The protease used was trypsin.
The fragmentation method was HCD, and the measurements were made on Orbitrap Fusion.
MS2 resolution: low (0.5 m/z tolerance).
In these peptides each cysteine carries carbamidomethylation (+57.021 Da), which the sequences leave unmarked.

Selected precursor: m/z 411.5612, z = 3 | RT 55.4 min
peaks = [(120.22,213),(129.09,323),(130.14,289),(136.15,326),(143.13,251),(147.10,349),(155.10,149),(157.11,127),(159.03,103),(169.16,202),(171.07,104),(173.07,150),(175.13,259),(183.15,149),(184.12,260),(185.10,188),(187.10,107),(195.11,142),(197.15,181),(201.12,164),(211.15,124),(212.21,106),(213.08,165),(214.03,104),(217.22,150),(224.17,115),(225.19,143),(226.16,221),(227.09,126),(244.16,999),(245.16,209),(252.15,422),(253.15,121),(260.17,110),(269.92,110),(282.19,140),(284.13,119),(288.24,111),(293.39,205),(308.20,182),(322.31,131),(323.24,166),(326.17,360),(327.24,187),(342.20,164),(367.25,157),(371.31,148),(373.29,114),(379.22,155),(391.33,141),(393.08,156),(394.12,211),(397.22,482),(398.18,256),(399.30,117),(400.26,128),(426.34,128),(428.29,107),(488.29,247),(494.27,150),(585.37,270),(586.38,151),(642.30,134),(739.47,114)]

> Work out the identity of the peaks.
147.10 y1 | 244.16 y2 | 391.33 y3 | 488.29 y4 | 585.37 y5 | 642.30 y6 | 739.47 y7 | 213.08 b2 | 326.17 b3 | 397.22 b4 | 494.27 b5 | 129.09 y1-H2O | 226.16 y2-H2O | 195.11 b2-H2O | 308.20 b3-H2O | 379.22 b4-H2O | 373.29 b8^2+ or y3-H2O | 120.22 immonium F

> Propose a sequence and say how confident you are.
{"DPIAPPGPPFPK": "99%"}

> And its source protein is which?
Titin (TTN, Q8WZ42), residues 17344 to 17355.

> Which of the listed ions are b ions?
b2, b3, b4 and b5.